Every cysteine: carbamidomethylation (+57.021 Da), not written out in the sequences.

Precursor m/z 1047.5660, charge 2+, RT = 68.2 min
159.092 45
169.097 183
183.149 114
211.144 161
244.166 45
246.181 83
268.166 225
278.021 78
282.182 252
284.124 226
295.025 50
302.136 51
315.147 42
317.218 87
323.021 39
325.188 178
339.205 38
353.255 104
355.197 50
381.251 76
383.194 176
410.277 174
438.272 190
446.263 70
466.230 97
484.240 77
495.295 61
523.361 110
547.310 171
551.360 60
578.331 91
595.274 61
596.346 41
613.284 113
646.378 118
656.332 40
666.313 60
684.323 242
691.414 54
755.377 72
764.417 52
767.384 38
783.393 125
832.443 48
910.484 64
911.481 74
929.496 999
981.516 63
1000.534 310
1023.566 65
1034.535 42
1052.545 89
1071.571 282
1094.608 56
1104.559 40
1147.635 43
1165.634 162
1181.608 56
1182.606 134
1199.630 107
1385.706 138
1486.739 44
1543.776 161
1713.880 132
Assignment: IPAVGLGTWQAAPGEVTEAVK 99%
Mods: none
Monoisotopic mass: 2093.1157 Da
Mass error: +0.8 ppm
Intensity explained: 79%
Bond coverage: 16 of 20
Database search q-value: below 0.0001
Source protein: 1,5-anhydro-D-fructose reductase (AKR1E2, A0A6J2D2Q5)
Protein's organism: Zalophus californianus
Measured neutral mass: 2093.117 Da
Residues the ladder does not order: I1-P2, G7-T8, G14-E15, V20-K21
Annotated peaks: y9 = 929.496, y10 = 1000.534, y11 = 1071.571, b3 = 282.182, int(PGE) = 284.124, int(PAV) = 268.166, b5 = 438.272, int(PA) = 169.097, int(PAVG) = 325.188, int(PGEV) = 383.194, a5 = 410.277, y5 = 547.310, b12 = 1165.634, y15 = 1543.776, b2 = 211.144, y13 = 1385.706, y12-NH3 = 1182.606, y17 = 1713.880, y6 = 646.378, a2 = 183.149, int(PGEVTE) = 613.284, a6 = 523.361, y12 = 1199.630, a4 = 353.255, y3 = 317.218, y2 = 246.181, int(PGEVT) = 484.240, b4 = 381.251, y9-H2O = 911.481, y4 = 446.263, b10 = 1023.566, int(PAVGLG) = 495.295, b6 = 551.360, b11 = 1094.608, y12-H2O = 1181.608, b8-H2O = 691.414, int(TEA) = 302.136, y8 = 832.443, imm. W = 159.092, b12-H2O = 1147.635, int(WQ) = 315.147

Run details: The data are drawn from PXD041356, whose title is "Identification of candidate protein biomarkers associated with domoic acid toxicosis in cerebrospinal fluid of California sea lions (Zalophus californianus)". Biological source: Zalophus californianus. Experimental condition: material: cerebrospinal fluid; setting: stranded animals in rehabilitation, collected post-mortem. The peptides result from digestion with trypsin. Spectra were acquired on Orbitrap Fusion Lumos.